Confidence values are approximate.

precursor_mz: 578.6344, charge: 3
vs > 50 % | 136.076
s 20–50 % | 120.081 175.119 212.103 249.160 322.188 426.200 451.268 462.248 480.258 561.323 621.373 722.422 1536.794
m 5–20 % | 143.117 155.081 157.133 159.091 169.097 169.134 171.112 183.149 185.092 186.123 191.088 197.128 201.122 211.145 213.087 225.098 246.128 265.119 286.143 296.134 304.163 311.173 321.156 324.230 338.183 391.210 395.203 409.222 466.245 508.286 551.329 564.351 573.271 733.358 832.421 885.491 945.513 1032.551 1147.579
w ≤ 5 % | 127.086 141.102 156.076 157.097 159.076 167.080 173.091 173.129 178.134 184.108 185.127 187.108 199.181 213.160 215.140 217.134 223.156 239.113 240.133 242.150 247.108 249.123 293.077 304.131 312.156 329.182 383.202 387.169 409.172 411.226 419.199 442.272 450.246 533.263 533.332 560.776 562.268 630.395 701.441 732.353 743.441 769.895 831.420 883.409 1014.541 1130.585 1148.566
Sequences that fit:
1. LYPNVDFYTGLIYR: 98%
Mods: none
Mass error: -0.6 ppm
Cleavages seen: 9 of 13
Precursor neutral mass: 1732.881 Da
Peak assignments: 120.081 (immonium F), 136.076 (immonium Y), 175.119 (y1), 249.160 (a2), 311.173 (int(PNV)), 321.156 (y2-NH3), 338.183 (y2), 426.200 (int(PNVD)), 451.268 (y3), 564.351 (y4), 573.271 (int(PNVDF)), 621.373 (y5), 722.422 (y6), 885.491 (y7), 1014.541 (y8-H2O), 1032.551 (y8), 1147.579 (y9)

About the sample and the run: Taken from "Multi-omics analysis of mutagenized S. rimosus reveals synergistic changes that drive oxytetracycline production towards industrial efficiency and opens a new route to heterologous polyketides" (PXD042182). Taxonomy: Streptomyces rimosus subsp. rimosus. Digested with trypsin. Measured on Q Exactive HF. Fragment m/z values are singly charged equivalents where a charge could be assigned, and as recorded otherwise.